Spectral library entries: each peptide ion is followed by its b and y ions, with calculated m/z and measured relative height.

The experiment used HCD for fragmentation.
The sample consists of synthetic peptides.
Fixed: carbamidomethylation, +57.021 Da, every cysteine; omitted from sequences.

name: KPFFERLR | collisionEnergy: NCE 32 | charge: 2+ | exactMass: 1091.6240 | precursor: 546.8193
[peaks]
1) 175.119 23 [y1]
2) 226.155 8 [b2]
3) 288.203 6 [y2]
4) 360.711 2 [y5 2+]
5) 373.223 3 [b3]
6) 434.245 12 [y6 2+]
7) 444.304 10 [y3]
8) 459.763 2 [b7 2+]
9) 482.772 100 [y7 2+]
10) 520.292 2 [b4]
11) 573.347 4 [y4]
12) 649.334 5 [b5]
13) 720.415 11 [y5]
14) 805.436 4 [b6]
15) 867.484 13 [y6]
16) 918.520 5 [b7]
17) 964.536 21 [y7]
$$$$

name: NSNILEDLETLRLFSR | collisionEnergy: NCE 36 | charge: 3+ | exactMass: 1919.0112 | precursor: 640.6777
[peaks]
1) 175.119 6 [y1]
2) 202.082 30 [b2]
3) 262.151 1 [y2]
4) 316.125 13 [b3]
5) 409.219 3 [y3]
6) 429.209 5 [b4]
7) 446.772 7 [y7 2+]
8) 511.293 3 [y8 2+]
9) 522.303 4 [y4]
10) 567.835 48 [y9 2+]
11) 625.349 25 [y10 2+]
12) 689.870 48 [y11 2+]
13) 746.412 100 [y12 2+]
14) 802.954 32 [y13 2+]
15) 859.975 24 [y14 2+]
16) 903.491 6 [y15 2+]
$$$$

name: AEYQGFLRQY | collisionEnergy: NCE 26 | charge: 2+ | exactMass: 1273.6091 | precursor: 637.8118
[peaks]
1) 182.081 4 [y1]
2) 201.087 29 [b2]
3) 310.140 5 [y2]
4) 364.150 13 [b3]
5) 456.240 6 [y7 2+]
6) 466.241 24 [y3]
7) 483.246 4 [b8 2+]
8) 492.209 6 [b4]
9) 537.772 41 [y8 2+]
10) 547.275 4 [b9 2+]
11) 549.230 4 [b5]
12) 579.325 20 [y4]
13) 696.299 4 [b6]
14) 726.393 14 [y5]
15) 783.415 100 [y6]
16) 809.383 4 [b7]
17) 911.473 35 [y7]
18) 965.484 13 [b8]
19) 1074.537 28 [y8]
20) 1093.542 3 [b9]
$$$$

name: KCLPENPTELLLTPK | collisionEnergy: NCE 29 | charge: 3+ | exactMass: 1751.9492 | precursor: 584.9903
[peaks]
1) 147.113 29 [y1]
2) 244.166 94 [y2]
3) 289.133 7 [b2]
4) 314.660 6 [b5 2+]
5) 345.213 66 [y3]
6) 371.681 14 [b6 2+]
7) 402.217 65 [b3]
8) 420.208 7 [b7 2+]
9) 458.297 30 [y4]
10) 470.731 6 [b8 2+]
11) 499.270 11 [b4]
12) 506.308 88 [y9 2+]
13) 535.253 5 [b9 2+]
14) 563.329 16 [y10 2+]
15) 571.381 52 [y5]
16) 591.795 13 [b10 2+]
17) 628.312 52 [b5]
18) 648.337 8 [b11 2+]
19) 676.377 10 [y12 2+]
20) 684.465 54 [y6]
21) 742.355 100 [b6]
22) 813.508 88 [y7]
23) 914.556 42 [y8]
24) 1011.608 33 [y9]
25) 1069.498 20 [b9]
26) 1125.651 5 [y10]
27) 1182.582 11 [b10]
28) 1295.666 4 [b11]
$$$$

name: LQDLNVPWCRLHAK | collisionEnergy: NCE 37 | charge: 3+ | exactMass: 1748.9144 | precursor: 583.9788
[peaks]
1) 147.113 8 [y1]
2) 218.150 12 [y2]
3) 242.150 17 [b2]
4) 355.209 8 [y3]
5) 357.177 11 [b3]
6) 485.756 3 [y7 2+]
7) 534.282 43 [y8 2+]
8) 583.816 8 [y9 2+]
9) 624.394 2 [y5]
10) 640.838 3 [y10 2+]
11) 697.380 7 [y11 2+]
12) 754.893 7 [y12 2+]
13) 784.425 10 [y6]
14) 970.504 11 [y7]
15) 1067.557 100 [y8]
16) 1166.625 6 [y9]
17) 1280.668 3 [y10]
$$$$

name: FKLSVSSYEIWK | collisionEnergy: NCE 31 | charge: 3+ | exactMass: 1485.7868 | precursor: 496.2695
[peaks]
1) 147.113 30 [y1]
2) 223.642 1 [y3 2+]
3) 276.171 16 [b2]
4) 331.697 8 [b6 2+]
5) 333.192 100 [y2]
6) 369.695 15 [y5 2+]
7) 375.213 2 [b7 2+]
8) 389.255 8 [b3]
9) 413.211 4 [y6 2+]
10) 446.276 53 [y3]
11) 456.727 3 [y7 2+]
12) 476.287 28 [b4]
13) 575.319 91 [y4]
14) 662.387 9 [b6]
15) 670.366 4 [y11 2+]
16) 738.382 69 [y5]
17) 749.419 12 [b7]
18) 825.414 57 [y6]
19) 912.446 38 [y7]
20) 1011.515 1 [y8]
21) 1041.525 4 [b9]
22) 1098.547 2 [y9]
$$$$

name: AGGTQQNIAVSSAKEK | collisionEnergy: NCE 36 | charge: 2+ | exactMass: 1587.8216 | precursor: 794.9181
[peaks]
1) 129.066 7 [b2]
2) 147.113 8 [y1]
3) 186.087 10 [b3]
4) 276.155 12 [y2]
5) 287.135 24 [b4]
6) 404.250 12 [y3]
7) 415.194 12 [b5]
8) 475.287 9 [y4]
9) 562.320 32 [y5]
10) 649.352 92 [y6]
11) 657.295 9 [b7]
12) 748.420 39 [y7]
13) 770.379 7 [b8]
14) 819.457 100 [y8]
15) 932.541 29 [y9]
16) 1046.584 46 [y10]
17) 1174.643 25 [y11]
$$$$